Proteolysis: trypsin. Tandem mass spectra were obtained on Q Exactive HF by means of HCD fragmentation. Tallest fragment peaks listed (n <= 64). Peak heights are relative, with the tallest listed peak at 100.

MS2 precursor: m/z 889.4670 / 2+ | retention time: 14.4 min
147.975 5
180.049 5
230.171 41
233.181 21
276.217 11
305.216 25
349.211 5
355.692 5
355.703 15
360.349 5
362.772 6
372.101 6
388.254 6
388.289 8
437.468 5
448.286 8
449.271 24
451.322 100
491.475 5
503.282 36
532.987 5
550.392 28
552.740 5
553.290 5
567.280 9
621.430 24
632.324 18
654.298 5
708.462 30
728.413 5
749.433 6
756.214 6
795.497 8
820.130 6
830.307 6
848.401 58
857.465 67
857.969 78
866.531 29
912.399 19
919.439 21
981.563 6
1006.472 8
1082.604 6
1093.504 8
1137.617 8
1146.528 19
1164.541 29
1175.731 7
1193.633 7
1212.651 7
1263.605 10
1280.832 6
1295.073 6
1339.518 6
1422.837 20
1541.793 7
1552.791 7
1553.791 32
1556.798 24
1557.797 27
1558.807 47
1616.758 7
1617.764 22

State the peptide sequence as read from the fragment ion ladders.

Precursor record: m/z 889.4670 | charge 2+ | neutral mass 1776.919 Da.

y ions in order from the C-terminus, measured from water plus a proton (19.018):
y1 451.322: +432.304 = K(+304.21)
y2 550.392: +99.070 = V
y3 621.430: +71.038 = A
y4 708.462: +87.032 = S
y5 795.497: +87.035 = S
y6 866.531: +71.034 = A
y7 981.563: +115.032 = D
y8 1082.604: +101.041 = T
Intact peptide (MH+) less the final y ion: 695.32 = an unread stretch

Starting from a proton (1.007), the b series reads from the N-terminus:
b2 567.280: +566.273 = a gap, perhaps D + M(+15.99), or M + M, after taking off the terminal +304.21
b ion 912.399: +345.119 = an unread stretch

The complement of y 1082.604 lies 129.05 from b 567.280: E

These steps get as far as <566.273>ETDASSAVK(tmtpro), leaving the gaps open.

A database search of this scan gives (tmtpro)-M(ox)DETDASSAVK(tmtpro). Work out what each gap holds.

(tmtpro)-M(ox)D accounts for the 566.273 gap (calc. 566.269).
The peptide's calculated mass is 1776.906 Da.

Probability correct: 99%
Assignments:
mz,ion
305.22,intact tag
451.32,y1
503.28,b2-CH4SO
550.39,y2
567.28,b2
621.43,y3
632.32,b3-CH4SO
708.46,y4
795.50,y5
848.40,b5-CH4SO
857.47,precursor-CH4SO++
857.97,precursor-CH4SO++ iso1
866.53,y6
912.40,b5
919.44,b6-CH4SO
981.56,y7
1006.47,b7-CH4SO
1082.60,y8
1093.50,b8-CH4SO
1164.54,b9-CH4SO
1193.63,y9-H2O
1263.61,b10-CH4SO